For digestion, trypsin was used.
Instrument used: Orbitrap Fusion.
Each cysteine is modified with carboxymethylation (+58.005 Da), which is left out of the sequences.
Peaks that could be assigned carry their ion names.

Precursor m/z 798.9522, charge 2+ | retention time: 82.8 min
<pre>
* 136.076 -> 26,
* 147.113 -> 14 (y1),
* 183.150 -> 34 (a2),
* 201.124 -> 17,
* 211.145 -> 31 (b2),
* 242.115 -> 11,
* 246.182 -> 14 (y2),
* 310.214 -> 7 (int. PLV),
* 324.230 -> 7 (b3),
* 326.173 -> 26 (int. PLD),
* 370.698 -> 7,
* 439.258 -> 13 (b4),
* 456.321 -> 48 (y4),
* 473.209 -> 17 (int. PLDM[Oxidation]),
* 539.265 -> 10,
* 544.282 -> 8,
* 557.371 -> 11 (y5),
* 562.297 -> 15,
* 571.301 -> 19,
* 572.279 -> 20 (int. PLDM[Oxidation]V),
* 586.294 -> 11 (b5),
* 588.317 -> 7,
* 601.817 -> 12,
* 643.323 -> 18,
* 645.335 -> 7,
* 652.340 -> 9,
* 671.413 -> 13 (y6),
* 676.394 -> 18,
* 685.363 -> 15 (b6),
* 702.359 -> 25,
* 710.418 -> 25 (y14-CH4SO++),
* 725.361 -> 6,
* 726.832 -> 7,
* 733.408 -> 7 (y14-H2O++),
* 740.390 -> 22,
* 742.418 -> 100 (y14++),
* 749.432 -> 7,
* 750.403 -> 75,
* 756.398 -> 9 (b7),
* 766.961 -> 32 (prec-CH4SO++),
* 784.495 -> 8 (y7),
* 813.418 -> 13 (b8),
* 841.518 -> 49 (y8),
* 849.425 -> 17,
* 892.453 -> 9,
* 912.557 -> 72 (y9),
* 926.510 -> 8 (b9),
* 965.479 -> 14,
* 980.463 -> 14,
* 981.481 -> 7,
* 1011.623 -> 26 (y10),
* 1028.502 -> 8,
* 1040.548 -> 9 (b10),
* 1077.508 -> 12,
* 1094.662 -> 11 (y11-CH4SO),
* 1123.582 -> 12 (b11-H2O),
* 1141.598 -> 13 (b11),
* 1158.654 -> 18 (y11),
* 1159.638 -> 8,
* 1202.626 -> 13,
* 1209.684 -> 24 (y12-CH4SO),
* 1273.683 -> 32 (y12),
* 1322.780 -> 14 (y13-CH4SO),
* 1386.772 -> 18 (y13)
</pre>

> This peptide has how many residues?
15 residues in total.

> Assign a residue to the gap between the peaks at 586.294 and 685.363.
Difference 99.069, in line with valine (V) (residue mass 99.068).

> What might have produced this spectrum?
IPLDM[Oxidation]VAGLNTPLVK, very high

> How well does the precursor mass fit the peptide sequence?
Expected m/z 798.9551; deviation -3.6 ppm.